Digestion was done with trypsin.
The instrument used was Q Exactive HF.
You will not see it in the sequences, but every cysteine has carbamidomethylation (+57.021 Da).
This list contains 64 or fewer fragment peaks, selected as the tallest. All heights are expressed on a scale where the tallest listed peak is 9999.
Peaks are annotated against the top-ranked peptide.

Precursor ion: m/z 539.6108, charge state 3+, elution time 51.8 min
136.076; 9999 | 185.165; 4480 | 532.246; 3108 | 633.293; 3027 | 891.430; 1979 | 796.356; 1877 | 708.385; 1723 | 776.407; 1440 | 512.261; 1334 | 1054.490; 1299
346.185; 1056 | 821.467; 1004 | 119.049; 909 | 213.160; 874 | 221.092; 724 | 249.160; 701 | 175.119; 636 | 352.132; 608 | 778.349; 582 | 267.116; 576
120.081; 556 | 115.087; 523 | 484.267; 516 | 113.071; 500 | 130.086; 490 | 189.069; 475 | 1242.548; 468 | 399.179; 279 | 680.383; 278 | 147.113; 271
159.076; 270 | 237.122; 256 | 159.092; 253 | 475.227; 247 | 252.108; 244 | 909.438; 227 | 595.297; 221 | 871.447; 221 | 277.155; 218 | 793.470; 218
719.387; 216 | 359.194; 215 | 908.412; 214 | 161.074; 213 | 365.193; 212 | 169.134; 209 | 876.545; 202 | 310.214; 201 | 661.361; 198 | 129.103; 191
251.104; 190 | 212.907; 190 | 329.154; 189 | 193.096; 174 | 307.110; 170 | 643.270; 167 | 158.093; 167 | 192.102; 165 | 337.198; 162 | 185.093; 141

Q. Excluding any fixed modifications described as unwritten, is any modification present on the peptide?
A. No, none.

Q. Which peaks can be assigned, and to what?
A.
| m/z | ion |
|---|---|
| 136.076 | immonium Y |
| 532.246 | y5 |
| 633.293 | y6 |
| 891.430 | y8-H2O |
| 796.356 | y7 |
| 708.385 | b7 |
| 512.261 | b5 |
| 346.185 | y3 |
| 821.467 | b8 |
| 249.160 | LY-CO internal |
| 175.119 | y1 |
| 778.349 | y7-H2O |
| 120.081 | immonium F |
| 484.267 | a5 |
| 399.179 | GGHF internal |
| 680.383 | a7 |
| 159.076 | TG internal |
| 475.227 | y4 |
| 252.108 | GGH internal |
| 909.438 | y8 |
| 277.155 | LY internal |
| 793.470 | a8 |
| 365.193 | b4 |
| 310.214 | PVL internal |
| 329.154 | y3-NH3 |
| 158.093 | y1-NH3 |
| 337.198 | a4 |

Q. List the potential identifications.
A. {"LGGHFPVLYTGENGR": "99%"}
Likely also present: VIYGMYDGGFRPDK/3 at m/z 539.93, with y1 147.113, b2 213.160, y3 359.194, y6 719.387, y7 776.407, y9 1054.490, y11 1242.548